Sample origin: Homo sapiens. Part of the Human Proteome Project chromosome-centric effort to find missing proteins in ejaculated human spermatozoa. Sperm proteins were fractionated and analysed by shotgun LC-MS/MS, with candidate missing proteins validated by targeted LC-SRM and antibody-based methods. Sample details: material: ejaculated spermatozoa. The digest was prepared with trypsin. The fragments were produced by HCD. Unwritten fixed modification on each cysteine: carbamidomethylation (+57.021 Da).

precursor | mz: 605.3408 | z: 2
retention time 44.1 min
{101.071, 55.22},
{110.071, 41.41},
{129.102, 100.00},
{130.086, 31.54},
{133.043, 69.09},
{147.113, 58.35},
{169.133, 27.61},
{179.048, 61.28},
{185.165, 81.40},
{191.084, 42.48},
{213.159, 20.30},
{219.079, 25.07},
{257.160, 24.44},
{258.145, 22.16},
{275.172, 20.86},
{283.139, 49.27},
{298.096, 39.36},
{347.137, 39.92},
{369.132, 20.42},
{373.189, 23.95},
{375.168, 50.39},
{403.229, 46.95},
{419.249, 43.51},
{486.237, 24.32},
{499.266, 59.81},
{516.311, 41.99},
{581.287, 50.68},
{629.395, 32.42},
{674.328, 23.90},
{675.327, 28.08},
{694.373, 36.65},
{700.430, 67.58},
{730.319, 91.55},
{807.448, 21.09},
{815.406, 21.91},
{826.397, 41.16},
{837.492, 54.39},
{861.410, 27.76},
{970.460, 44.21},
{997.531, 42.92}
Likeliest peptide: LVCHAIIGAQK - high, 99%
Formula: C53H92N16O14S | Calculated mass: 1208.6700 Da | Matched intensity: 65% | Bond coverage: 8 of 10 | Protein's organism: Homo sapiens | Precursor neutral mass: 1208.667 Da
Interpreted peaks: 129.10: y1-H2O, 185.17: a2, 133.04: immonium C(cam), 700.43: y7, 499.27: y9++, 147.11: y1, 101.07: immonium Q, 837.49: y8, 581.29: b5, 403.23: y4, 419.25: y8++, 997.53: y9, 516.31: y5, 110.07: immonium H, 298.10: internal CH, 694.37: b6, 629.40: y6, 130.09: y1-NH3, 257.16: y2-H2O, 373.19: b3, 258.15: y2-NH3, 807.45: b7, 275.17: y2, 369.13: internal CHA, 213.16: b2